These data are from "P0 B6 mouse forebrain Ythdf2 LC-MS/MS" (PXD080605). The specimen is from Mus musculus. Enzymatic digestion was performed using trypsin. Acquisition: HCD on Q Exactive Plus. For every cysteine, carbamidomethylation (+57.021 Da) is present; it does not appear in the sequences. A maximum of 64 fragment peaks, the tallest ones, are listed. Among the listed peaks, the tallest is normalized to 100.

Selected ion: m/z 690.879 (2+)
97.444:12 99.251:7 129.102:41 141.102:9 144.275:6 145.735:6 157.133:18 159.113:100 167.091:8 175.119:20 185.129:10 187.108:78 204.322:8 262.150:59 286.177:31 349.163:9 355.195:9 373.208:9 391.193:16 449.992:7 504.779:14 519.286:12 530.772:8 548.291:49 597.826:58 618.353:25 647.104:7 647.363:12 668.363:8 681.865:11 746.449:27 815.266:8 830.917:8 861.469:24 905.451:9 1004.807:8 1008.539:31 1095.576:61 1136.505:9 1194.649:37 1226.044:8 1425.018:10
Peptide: SVVSFDKVKESR [confident, 99%]
Modified residues: none; Calculated mass: 1379.7409 Da; Intensity explained: 75%; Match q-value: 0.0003; From protein: Scaffold attachment factor B1 (Safb, D3YXK2); Protein's organism: Mus musculus; Stretches of unproven order: none
Peak labels: a2 (159.113), y1 (175.119), b2 (187.108), y2 (262.150), b3 (286.177), b4-H2O (355.195), b4 (373.208), y3 (391.193), y8^2 (504.779), y4 (519.286), y9^2 (548.291), y10^2 (597.826), y5 (618.353), y11^2 (647.363), precursor-H2O^2 (681.865), y6 (746.449), y7 (861.469), y8 (1008.539), y9 (1095.576), y10 (1194.649)